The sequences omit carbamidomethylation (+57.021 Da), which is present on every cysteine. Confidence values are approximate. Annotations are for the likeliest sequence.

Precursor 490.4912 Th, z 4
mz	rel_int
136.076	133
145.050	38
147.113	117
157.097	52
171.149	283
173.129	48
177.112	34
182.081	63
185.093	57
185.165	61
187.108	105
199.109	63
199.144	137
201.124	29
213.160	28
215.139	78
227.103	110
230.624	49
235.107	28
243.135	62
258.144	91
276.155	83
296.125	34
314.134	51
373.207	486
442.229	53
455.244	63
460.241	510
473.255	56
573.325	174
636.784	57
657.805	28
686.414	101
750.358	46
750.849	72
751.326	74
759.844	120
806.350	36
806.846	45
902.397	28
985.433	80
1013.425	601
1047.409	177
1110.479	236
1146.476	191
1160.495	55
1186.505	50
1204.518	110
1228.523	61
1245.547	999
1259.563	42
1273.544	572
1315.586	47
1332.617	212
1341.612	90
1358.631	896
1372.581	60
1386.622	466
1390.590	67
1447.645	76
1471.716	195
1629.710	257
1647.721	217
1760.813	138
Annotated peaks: 136.076 (imm. Y), 147.113 (y1), 157.097 (int. SP-28), 171.149 (a2), 173.129 (int. IS-28), 185.093 (int. SP), 185.165 (int. VL-28), 187.108 (y3^2), 199.109 (int. PE-28), 199.144 (b2), 201.124 (int. IS), 213.160 (int. VL), 215.139 (int. LE-28), 227.103 (int. PE), 230.624 (y4^2), 243.135 (int. LE), 258.144 (y2-18), 276.155 (y2), 296.125 (int. SPE-18), 314.134 (int. SPE), 373.207 (y3), 442.229 (y4-18), 460.241 (y4), 573.325 (y5), 686.414 (y6), 751.326 (y13-17^2), 759.844 (y13^2), 985.433 (a9), 1013.425 (b9), 1110.479 (b10), 1245.547 (a11), 1273.544 (b11), 1358.631 (a12), 1386.622 (b12), 1447.645 (y12), 1629.710 (y14-18), 1647.721 (y14), 1760.813 (y15)
Sequence: VVLEADGYQPYLISPEK + a calcium ion in place of two protons (+37.947 Da) (site open) (90%)
Observed mass: 1957.936 Da

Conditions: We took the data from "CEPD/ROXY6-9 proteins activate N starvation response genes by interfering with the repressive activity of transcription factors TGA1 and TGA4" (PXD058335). Material from Arabidopsis thaliana was analysed. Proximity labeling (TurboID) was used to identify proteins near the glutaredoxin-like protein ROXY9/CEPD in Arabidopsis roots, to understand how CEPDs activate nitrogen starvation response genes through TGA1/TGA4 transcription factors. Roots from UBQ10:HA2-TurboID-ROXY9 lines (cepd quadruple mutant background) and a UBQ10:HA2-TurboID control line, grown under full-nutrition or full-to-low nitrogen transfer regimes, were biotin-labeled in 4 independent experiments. Experimental condition: strain: Col-0; material: root; treatment: biotin 150 µM, 1 h; extract: streptavidin pull-down of biotinylated proteins. Peptides were produced with trypsin as the protease. The mass spectrometer was Q Exactive HF. Fragments with a clear isotope pattern were recalculated as singly charged ions.